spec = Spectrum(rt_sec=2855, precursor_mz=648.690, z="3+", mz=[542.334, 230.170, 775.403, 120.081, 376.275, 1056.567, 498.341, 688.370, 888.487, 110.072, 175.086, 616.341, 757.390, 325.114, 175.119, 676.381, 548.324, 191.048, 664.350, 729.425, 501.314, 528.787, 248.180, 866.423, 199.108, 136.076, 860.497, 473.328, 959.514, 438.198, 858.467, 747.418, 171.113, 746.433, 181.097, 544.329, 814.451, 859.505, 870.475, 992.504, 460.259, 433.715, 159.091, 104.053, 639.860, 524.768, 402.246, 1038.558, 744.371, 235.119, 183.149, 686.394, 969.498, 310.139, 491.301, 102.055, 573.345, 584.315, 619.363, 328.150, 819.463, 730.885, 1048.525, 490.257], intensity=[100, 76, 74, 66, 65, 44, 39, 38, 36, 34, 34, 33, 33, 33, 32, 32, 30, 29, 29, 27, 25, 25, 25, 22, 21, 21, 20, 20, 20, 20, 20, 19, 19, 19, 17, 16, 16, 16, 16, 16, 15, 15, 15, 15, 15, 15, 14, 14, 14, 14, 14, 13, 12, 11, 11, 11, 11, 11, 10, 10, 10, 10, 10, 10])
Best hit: (tmt)-TEIDSLPTELDVINR
How sure: 0.99
PTMs: a TMT 6/10/11-plex tag on the N-terminus | Elemental formula: C81[13C]4H143N20[15N]O30 | Share of listed intensity explained: 39% | Backbone bonds with an ion: 12 of 14 | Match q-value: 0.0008 | From protein: Chaperone protein ClpB (clpB, A0ABX6NDD3) | Location: 408-422 | Neutral mass: 1943.048 Da | Order not fixed by the main ion series: T1-E2, I13-N14
Explained peaks:
- 102.055: immonium E
- 175.119: y1+
- 230.170: cleaved tag
- 310.139: internal PTE-H2O
- 328.150: internal PTE
- 402.246: y3+
- 460.259: b2+
- 501.314: y4+
- 528.787: y9++
- 573.345: b3+
- 616.341: y5+
- 688.370: b4+
- 729.425: y6+
- 757.390: b5-H2O+
- 775.403: b5+
- 858.467: y7+
- 860.497: a6+
- 870.475: b6-H2O+
- 888.487: b6+
- 959.514: y8+
- 1038.558: y9-H2O+
- 1056.567: y9+

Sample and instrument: The sample material stems from Oceanidesulfovibrio marinus. Conditions of this sample: run type: fraction series; strain: CS1; material: cells. Cleaved with trypsin. Setup: Q Exactive Plus, HCD.